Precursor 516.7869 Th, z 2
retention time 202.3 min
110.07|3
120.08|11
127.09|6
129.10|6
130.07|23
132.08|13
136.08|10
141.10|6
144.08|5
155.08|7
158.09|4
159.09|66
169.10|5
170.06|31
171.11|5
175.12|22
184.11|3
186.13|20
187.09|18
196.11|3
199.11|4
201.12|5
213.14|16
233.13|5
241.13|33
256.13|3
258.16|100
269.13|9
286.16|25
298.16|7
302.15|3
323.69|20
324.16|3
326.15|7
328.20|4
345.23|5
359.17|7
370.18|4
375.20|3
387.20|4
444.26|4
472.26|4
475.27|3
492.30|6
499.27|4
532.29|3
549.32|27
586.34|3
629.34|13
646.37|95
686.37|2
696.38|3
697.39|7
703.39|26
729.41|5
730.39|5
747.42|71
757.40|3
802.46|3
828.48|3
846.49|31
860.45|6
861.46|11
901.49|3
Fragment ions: 175.12 [y1 +R], 345.23 [y3 +GL], 492.30 [y4 +F], 549.32 [y5 +G], 646.37 [y6 +P], 323.69 [y6^2+], 747.42 [y7 +T], 846.49 [y8 +V], 286.16 [b2 +WV], 387.20 [b3 +T], 158.09 [y1-NH3], 328.20 [y3-NH3], 475.27 [y4-NH3], 532.29 [y5-NH3], 629.34 [y6-NH3], 729.41 [y7-H2O], 730.39 [y7-NH3], 828.48 [y8-H2O], 258.16 [a2], 127.09 [int(PG-CO)], 155.08 [int(PG)], 171.11 [int(GL)], 199.11 [int(TP)], 201.12 [int(VT)], 256.13 [int(TPG)], 302.15 [int(PGF)], 359.17 [int(PGFG)], 375.20 [int(GFGL)], 472.26 [int(PGFGL)], 120.08 [immonium F], 159.09 [immonium W]
Candidates, best first:
1. WVTPGFGLR [confident, 99%]
Elemental formula: C50H73N13O11
Theoretical neutral mass: 1031.5553 Da
Error: +3.9 ppm
Backbone bonds with an ion: 7 of 8
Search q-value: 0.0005
Neutral mass: 1031.559 Da
Order not shown by the fragments: G7-L8

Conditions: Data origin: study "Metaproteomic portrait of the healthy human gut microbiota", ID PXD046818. Sample details: organism: human gut metagenome; material: feces; clinical group: healthy. Digestion protease: trypsin. Instrument = orbitrap; fragmentation = HCD.